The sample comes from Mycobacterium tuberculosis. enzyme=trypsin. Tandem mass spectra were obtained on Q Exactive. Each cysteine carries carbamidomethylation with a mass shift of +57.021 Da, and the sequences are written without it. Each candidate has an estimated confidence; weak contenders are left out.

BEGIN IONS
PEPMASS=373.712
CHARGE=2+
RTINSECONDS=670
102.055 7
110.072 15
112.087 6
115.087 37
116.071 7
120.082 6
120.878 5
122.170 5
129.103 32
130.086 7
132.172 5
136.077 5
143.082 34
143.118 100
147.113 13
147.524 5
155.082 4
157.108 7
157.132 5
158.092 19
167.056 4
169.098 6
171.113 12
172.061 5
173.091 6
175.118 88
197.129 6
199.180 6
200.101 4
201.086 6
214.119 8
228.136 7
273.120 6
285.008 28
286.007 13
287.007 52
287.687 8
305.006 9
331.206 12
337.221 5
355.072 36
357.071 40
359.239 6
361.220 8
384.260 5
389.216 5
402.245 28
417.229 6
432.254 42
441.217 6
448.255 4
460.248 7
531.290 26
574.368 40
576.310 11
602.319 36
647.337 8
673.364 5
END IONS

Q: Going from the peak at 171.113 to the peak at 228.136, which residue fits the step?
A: A difference of 57.023 is observed; it matches glycine (G), residue mass 57.021.

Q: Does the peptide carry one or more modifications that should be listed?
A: None.

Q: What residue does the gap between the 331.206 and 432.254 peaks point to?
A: A gap of 101.048 fits threonine (T), residue mass 101.048.

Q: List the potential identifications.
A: VAGSTVGR
Assignment confidence: 98%

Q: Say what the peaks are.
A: {"immonium R-NH3": 112.09, "a2": 143.12, "y1-H2O": 157.11, "y1-NH3": 158.09, "b2": 171.11, "y1": 175.12, "b3": 228.14, "y3": 331.21, "y4": 432.25, "y6": 576.31, "y7": 647.34}
Likely interfering peptide: AAAEAGVR, charge 2, m/z 372.70; its peaks: b2 143.08, b3 214.12, y4 402.25, y5 531.29, y6 602.32, y7 673.36